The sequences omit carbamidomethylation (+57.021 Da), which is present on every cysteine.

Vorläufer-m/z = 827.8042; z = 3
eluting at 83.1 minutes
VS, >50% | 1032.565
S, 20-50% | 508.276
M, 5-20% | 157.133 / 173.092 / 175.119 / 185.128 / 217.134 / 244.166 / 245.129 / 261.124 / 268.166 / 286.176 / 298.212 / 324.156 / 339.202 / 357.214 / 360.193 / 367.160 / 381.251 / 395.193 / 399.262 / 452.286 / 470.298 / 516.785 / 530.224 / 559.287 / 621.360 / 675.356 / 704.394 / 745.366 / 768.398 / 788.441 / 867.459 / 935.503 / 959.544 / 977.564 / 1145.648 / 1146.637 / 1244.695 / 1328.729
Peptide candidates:
1. LALTAPPEALLM(+15.99)VLPFICNLLR 0.99
Chemical formula: C115H193N27O29S2 | Mass error: +0.4 ppm | Explained intensity: 76% | Species: Homo sapiens | Observed mass: 2480.391 Da | Residues whose order the peaks leave open: L1-A2, P6-L10, L11-V13, C18-L21
Ion assignments:
  175.119 y1 +R
  675.356 y5
  788.441 y6 +I
  935.503 y7 +F
  1032.565 y8 +P
  516.785 y8²⁺
  1145.648 y9 +L
  185.128 b2 +LA
  298.212 b3 +L
  399.262 b4 +T
  470.298 b5 +A
  977.564 b10
  508.276 y8-NH3²⁺
  381.251 b4-H2O
  452.286 b5-H2O
  959.544 b10-H2O
  157.133 a2
  173.092 int. TA
  217.134 int. PF-CO
  245.129 int. PF
  261.124 int. LM(+15.99)
  268.166 int. ALT-H2O
  286.176 int. ALT
  324.156 int. PPE
  357.214 int. ALTA
  360.193 int. LM(+15.99)V
  395.193 int. APPE
  621.360 int. PPEALL
  745.366 int. PFICNL

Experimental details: The analysed material came from Homo sapiens. Proteins were proteolysed with trypsin. Precursors were fragmented using HCD.